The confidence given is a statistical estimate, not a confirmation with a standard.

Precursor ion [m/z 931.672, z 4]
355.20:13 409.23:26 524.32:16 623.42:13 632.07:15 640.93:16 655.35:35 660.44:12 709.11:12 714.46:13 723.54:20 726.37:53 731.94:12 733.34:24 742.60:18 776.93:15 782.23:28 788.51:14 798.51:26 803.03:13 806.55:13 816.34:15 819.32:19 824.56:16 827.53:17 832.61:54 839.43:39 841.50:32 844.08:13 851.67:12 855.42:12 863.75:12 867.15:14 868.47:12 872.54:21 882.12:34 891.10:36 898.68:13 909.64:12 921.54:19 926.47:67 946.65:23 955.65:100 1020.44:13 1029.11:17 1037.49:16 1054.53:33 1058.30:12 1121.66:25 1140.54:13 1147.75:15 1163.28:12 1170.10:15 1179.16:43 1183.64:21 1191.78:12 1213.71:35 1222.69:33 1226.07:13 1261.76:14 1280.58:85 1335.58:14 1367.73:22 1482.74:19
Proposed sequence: TPVQDHRSPEQSTMSVEFGQDSPEQSLAMDFSR
Conf.: very strong
Modifications: none
Elemental formula: C155H239N45O58S2
Intensity explained: 60%
Backbone bonds with an ion: 16 of 32
Species: Pogona vitticeps
Measured neutral mass: 3722.659 Da
Order taken from the database: T1-S8, P9-S15, G19-Q20, F31-R33
Assigned peaks:
- 409.23: y3 +FSR
- 524.32: y4 +D
- 655.35: y5 +M
- 726.37: y6 +A
- 839.43: y7 +L
- 926.47: y8 +S
- 1054.53: y9 +Q
- 1183.64: y10 +E
- 1280.58: y11 +P
- 640.93: y11++
- 1367.73: y12 +S
- 1482.74: y13 +D
- 921.54: b8
- 841.50: b15++
- 891.10: b16++ +V
- 955.65: b17++ +E
- 1029.11: b18++ +F
- 1121.66: b20++ +GQ
- 1179.16: b21++ +D
- 1222.69: b22++ +S
- 1335.58: b24++ +PE
- 1037.49: y9-NH3
- 816.34: b7-H2O
- 882.12: b16-H2O++
- 946.65: b17-H2O++
- 1213.71: b22-H2O++
- 1170.10: b21-H2O++ or y31-H2O+++

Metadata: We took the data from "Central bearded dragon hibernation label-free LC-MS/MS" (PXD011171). The origin of the sample is Pogona vitticeps. Enzyme: trypsin. Instrument for these spectra: Orbitrap Fusion Lumos. Fragment tolerance: 0.5 m/z.